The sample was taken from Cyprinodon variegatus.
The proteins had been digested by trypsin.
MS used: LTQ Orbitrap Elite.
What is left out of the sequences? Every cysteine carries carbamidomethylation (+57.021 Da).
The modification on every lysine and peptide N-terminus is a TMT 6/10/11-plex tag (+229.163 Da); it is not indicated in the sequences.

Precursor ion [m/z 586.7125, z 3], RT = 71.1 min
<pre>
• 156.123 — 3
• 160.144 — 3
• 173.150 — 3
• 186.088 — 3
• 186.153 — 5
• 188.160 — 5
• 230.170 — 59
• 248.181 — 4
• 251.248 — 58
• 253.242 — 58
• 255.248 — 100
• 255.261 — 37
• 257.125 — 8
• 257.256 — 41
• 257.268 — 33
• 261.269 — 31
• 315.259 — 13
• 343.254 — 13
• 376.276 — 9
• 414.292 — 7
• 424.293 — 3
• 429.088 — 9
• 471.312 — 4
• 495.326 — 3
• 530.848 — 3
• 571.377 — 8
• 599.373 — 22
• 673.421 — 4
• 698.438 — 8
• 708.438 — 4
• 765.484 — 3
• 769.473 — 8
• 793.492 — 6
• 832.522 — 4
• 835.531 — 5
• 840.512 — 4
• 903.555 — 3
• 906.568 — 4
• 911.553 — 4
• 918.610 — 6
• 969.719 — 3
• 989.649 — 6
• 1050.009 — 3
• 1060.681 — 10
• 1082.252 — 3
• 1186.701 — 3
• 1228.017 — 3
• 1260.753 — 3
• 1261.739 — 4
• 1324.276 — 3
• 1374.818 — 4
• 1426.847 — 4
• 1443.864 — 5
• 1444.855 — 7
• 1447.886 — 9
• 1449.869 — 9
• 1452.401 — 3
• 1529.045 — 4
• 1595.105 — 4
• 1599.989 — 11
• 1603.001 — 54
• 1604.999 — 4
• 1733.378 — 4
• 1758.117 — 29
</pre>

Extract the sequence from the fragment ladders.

Precursor (3+) at m/z 586.7125: neutral mass 1757.116 Da.

From a start of water plus a proton (19.018), the y ions read from the C-terminal end:
y1 376.276: +357.258 = K(+229.16)
y ion 918.610: +542.334 = a gap of unknown composition
y ion 989.649: +71.039 = A
y ion 1060.681: +71.032 = A
From the last y ion up to MH+: 697.44 = a gap of unknown composition

Starting from a proton (1.007), the b series reads from the N-terminus:
b1 343.254: +342.247 = L/I with the terminal +229.16
b2 414.292: +71.038 = A
b3 471.312: +57.020 = G
b4 599.373: +128.061 = Q
b5 698.438: +99.065 = V
b6 769.473: +71.035 = A
b7 840.512: +71.039 = A
b8 911.553: +71.041 = A
What is left from the last b ion to MH+ less water: 828.56 = a gap of unknown composition

From b 911.553, y 376.276 and the neutral mass: 471.30 = possibly K(+229.16) + N (order not shown)

These singly charged ions give only part of the sequence: LAGQVAAA[471.30]K. Read L as L or I.

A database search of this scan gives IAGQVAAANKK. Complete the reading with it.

The gap of 471.30 is NK(+229.16), calculated 471.301.
Whole peptide: calculated 1757.113 Da, measured 1757.116.

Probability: 99%
Assignments:
- y1, 376.276
- y3++, 424.293
- y4, 918.610
- y5, 989.649
- y5++, 495.326
- y6, 1060.681
- y6++, 530.848
- y10++, 708.438
- b1, 343.254
- b2, 414.292
- b3, 471.312
- b4, 599.373
- b5, 698.438
- b6, 769.473
- b7, 840.512
- b8, 911.553
- a1, 315.259
- a4, 571.377
- p, 1758.117
- whole tag, 230.170